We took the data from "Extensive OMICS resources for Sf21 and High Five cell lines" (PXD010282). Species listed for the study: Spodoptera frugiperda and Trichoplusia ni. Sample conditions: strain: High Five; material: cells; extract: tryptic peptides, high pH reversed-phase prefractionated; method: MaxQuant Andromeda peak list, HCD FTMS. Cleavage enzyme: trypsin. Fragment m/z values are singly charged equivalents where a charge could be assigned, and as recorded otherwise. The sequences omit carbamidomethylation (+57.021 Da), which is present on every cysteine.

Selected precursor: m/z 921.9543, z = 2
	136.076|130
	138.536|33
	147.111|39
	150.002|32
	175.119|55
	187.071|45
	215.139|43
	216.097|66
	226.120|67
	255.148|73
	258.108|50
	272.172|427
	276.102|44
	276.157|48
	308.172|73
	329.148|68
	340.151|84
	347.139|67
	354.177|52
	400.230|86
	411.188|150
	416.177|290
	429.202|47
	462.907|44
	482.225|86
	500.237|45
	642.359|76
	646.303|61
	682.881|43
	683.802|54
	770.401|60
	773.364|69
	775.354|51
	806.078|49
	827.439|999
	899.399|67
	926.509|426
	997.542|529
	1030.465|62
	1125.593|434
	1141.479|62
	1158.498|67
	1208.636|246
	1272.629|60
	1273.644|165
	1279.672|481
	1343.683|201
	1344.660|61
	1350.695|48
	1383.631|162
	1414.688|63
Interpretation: ELDAAAM(ox)QAVGQELQPR
Match confidence: 0.99
PTMs: oxidation on M7; Formula: C76H127N23O28S; Calculated mass: 1841.8942 Da; Matched intensity: 72%; Source protein: Talin-1 isoform X1 (LOC113499982, A0A7E5W6Y1); Position in protein: 1691-1707; Species: Trichoplusia ni; Measured neutral mass: 1841.894 Da
Fragment matches: y1+ 175.119, int DA 187.071, a2+ 215.139, int QP 226.120, y2-NH3+ 255.148, int QE 258.108, y2+ 272.172, int M(ox)Q 276.102, int DAAA 329.148, b3-H2O+ 340.151, int AM(ox)Q 347.139, y3+ 400.230, b4-H2O+ 411.188, b4+ 429.202, b5-H2O+ 482.225, b5+ 500.237, y5+ 642.359, y7+ 827.439, b9-H2O+ 899.399, y8+ 926.509, y9+ 997.542, y10+ 1125.593, y11-CH4SO+ 1208.636, y11+ 1272.629, y12-CH4SO+ 1279.672, y12+ 1343.683